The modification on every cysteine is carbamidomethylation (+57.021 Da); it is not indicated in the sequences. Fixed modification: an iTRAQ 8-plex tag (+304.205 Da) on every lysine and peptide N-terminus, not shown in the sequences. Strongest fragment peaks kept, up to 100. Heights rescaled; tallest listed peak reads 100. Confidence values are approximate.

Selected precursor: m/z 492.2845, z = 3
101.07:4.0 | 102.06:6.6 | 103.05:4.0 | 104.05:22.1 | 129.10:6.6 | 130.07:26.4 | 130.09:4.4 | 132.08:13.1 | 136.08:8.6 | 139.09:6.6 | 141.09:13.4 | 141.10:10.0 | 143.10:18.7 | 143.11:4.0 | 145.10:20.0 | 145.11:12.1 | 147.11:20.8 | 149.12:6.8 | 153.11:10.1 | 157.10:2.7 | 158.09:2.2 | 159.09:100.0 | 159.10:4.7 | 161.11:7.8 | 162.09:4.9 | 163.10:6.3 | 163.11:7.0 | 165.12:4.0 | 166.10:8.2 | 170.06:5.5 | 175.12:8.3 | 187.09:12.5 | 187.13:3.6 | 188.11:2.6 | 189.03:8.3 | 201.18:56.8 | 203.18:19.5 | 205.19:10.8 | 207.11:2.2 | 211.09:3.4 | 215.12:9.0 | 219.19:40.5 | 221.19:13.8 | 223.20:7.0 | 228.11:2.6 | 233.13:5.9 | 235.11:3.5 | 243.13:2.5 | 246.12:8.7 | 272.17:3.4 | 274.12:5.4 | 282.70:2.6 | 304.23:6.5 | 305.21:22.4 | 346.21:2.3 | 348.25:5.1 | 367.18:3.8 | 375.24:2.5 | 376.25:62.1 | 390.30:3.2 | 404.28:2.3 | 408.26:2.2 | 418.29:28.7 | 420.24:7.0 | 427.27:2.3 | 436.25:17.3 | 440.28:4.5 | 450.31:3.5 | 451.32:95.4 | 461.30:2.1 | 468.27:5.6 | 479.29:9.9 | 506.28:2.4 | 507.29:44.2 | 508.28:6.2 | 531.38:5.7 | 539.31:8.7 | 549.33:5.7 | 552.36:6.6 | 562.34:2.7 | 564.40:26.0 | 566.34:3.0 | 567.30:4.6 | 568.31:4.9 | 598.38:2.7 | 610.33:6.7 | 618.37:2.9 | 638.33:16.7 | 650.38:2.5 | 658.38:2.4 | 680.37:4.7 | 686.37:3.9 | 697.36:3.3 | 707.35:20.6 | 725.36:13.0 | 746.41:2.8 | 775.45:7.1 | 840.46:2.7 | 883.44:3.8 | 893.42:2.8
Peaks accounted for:
mz,ion
159.09,imm(W)
451.32,y1
376.25,b1
507.29,b2
564.40,y2
305.21,intact tag
104.05,imm(M)
707.35,b4-H2O
638.33,b3
725.36,b4
479.29,a2
610.33,a3
348.25,a1
697.36,a4
893.42,b5-H2O
282.70,y2++
Match: AMMSWLK [98%]
Calculated monoisotopic mass: 1473.8297 Da
Precursor error: +1.3 ppm
Share of listed intensity explained: 41%
Bond coverage: 6 of 6

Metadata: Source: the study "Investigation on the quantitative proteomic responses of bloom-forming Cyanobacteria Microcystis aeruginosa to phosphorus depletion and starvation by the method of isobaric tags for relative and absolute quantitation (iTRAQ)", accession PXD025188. This sample is of Microcystis aeruginosa origin. Cells ground in liquid nitrogen, TCA/acetone precipitation, SDT lysis, FASP trypsin digestion, 8-plex iTRAQ labelling, pooled, SCX fractionation into 15 fractions, C18 nanoLC-MS/MS (60 min) on Q Exactive, positive mode, top-10 HCD. Digested with trypsin. Measured on Q Exactive HF (HCD).